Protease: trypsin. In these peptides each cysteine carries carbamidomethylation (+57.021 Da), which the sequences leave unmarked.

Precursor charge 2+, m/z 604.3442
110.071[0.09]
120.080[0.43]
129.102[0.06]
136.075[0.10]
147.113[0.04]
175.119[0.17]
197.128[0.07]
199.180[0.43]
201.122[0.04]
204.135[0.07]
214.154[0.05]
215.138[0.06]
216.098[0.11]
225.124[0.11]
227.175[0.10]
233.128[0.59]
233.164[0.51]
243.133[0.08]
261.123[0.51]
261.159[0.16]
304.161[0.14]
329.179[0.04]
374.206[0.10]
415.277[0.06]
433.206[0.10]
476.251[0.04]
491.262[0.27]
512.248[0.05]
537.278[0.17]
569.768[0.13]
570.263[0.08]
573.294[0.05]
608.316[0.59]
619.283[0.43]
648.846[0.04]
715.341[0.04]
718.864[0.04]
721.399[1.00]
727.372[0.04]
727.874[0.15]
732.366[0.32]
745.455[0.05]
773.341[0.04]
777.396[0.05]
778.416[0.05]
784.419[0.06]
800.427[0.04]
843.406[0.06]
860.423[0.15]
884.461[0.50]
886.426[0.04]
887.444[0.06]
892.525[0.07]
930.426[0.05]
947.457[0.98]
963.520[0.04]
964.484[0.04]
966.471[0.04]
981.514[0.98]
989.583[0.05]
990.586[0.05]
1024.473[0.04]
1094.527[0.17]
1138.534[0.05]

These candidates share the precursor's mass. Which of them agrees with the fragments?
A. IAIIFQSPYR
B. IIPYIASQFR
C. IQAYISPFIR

(B)
Per candidate, the matched b and y ions number 1 for A, 8 for B and 2 for C.

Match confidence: 99%
Fragment annotation: 721.399 [y_6]; 981.514 [y_8]; 233.128 [PY-CO internal]; 608.316 [y_5]; 261.123 [PY internal]; 884.461 [y_7]; 199.180 [a_2]; 120.080 [immonium F]; 491.262 [y_8²⁺]; 537.278 [y_4]; 175.119 [y_1]; 216.098 [SQ internal]; 136.075 [immonium Y]; 227.175 [b_2]; 374.206 [IPY internal]; 964.484 [y_8-NH3]